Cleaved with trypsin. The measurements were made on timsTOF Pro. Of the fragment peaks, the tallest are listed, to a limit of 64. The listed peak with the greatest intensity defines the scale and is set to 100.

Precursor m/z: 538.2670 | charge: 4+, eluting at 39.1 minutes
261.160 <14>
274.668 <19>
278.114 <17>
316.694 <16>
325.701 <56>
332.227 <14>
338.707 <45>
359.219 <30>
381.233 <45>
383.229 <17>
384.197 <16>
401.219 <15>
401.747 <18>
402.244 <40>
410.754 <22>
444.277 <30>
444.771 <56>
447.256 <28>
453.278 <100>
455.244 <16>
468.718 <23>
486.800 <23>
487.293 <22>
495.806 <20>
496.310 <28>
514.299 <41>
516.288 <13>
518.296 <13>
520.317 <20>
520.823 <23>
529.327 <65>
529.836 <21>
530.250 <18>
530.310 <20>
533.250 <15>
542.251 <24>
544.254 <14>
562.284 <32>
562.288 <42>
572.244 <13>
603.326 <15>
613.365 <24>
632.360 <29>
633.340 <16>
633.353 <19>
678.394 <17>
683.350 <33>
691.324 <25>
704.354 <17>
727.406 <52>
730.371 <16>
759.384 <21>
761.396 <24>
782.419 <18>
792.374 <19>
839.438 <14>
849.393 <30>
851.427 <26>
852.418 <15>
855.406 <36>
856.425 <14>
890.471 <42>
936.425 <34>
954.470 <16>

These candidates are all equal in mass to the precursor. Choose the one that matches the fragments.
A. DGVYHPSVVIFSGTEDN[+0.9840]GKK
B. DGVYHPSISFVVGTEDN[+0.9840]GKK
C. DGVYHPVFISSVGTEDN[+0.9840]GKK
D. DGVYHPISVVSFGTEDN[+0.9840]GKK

Selected: A, DGVYHPSVVIFSGTEDN[+0.9840]GKK.

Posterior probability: 0.98
Ions assigned: 332.227 y3, 447.256 y4, 468.718 y9(2+), 533.250 y10-H2O(2+), 542.251 y10(2+), 544.254 a5, 562.284 y5, 572.244 b5, 691.324 y6, 730.371 b14(2+), 792.374 y7, 849.393 y8, 855.406 b8, 936.425 y9, 954.470 b9